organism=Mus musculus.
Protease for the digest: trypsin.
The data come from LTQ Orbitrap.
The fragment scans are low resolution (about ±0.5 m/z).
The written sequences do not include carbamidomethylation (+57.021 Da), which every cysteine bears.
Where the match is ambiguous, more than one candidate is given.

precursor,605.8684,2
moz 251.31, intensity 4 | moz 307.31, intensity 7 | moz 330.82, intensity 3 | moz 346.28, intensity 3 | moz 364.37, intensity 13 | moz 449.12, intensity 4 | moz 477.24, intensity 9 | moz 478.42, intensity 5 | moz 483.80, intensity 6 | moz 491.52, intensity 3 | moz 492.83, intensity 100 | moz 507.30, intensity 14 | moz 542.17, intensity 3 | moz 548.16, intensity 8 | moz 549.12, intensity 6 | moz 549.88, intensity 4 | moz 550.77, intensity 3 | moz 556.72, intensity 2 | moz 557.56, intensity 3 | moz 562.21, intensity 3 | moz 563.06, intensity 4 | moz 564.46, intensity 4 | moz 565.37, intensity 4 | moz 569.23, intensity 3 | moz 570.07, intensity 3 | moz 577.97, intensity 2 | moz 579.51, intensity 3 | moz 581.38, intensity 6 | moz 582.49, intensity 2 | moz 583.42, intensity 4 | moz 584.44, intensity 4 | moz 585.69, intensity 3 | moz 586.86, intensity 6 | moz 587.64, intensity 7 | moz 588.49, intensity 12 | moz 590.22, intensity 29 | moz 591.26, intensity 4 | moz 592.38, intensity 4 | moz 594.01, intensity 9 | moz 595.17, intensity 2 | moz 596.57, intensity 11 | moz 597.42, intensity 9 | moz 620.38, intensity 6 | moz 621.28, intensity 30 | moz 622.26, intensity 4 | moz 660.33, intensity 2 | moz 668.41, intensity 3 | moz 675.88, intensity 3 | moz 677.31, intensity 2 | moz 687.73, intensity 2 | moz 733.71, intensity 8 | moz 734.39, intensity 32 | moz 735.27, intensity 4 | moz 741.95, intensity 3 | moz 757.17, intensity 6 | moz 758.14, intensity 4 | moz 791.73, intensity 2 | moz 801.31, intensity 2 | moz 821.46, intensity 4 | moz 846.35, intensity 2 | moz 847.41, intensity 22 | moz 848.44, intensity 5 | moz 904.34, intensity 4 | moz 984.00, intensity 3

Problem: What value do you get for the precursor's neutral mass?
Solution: Evaluating 2 × (m/z − 1.00728) gives 1209.722 Da.

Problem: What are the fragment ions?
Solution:
307.31,y3 +GPK[Label:13C(6)]
621.28,y6 +GQE
734.39,y7 +L
847.41,y8 +L
492.83,y9++ +H
364.37,b3 +ILH
477.24,b4 +L
590.22,b5 +L
346.28,b3-H2O
596.57,precursor-H2O++
591.26,b5 13C
622.26,y6 13C
735.27,y7 13C
848.44,y8 13C

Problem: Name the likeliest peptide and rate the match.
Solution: ILHLLGQEGPK[Label:13C(6)]
Reliability: 99%

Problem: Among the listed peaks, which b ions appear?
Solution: b3, b4 and b5.

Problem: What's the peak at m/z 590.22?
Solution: Peak at m/z 590.22, assigned b5: the first 5 residues (ILHLL), charge 1+.

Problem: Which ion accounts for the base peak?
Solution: The peak at m/z 492.83 is assigned to y9++, which represents the last 9 residues (HLLGQEGPK), charge 2+.